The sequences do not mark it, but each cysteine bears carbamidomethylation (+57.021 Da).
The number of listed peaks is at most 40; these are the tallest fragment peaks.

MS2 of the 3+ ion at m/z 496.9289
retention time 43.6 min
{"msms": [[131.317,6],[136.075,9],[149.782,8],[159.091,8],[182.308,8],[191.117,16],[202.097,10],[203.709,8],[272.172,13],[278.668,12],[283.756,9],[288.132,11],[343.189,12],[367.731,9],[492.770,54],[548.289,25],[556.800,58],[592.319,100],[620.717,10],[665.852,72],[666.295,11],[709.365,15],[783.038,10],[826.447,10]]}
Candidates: {"ASFAQWIEGARPR": 0.99}
Modifications: none | Molecular formula: C67H101N21O18 | Calculated monoisotopic mass: 1487.7633 Da | Share of listed intensity explained: 75% | Cleavages seen: 8 of 12 | Species: Mycolicibacterium smegmatis | Neutral mass: 1487.765 Da
Fragment matches: {"imm(W)": 159.091, "y2+": 272.172, "y5++": 278.668, "b3-H2O+": 288.132, "y6++": 343.189, "y8++": 492.770, "y9-NH3++": 548.289, "y9++": 556.800, "y10++": 592.319, "y11++": 665.852, "y12++": 709.365}

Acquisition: In terms of species, the sample is from Mycolicibacterium smegmatis. FLAG pull-downs were used to find interaction partners of the essential transcription factor CarD and of ApeB in Mycobacterium smegmatis. Eluates from CarD-FLAG, ApeB-FLAG and untagged wild-type strains were analysed at exponential and stationary growth phase, one run each. Sample details: material: cells; genotype: wild type (untagged); time: stationary phase (24 h); medium: Middlebrook 7H9 with 0.2% glycerol and 0.05% Tween 80; extract: anti-FLAG immunoprecipitation eluate. enzyme=trypsin. Instrument: Orbitrap Fusion Lumos; fragmentation: HCD.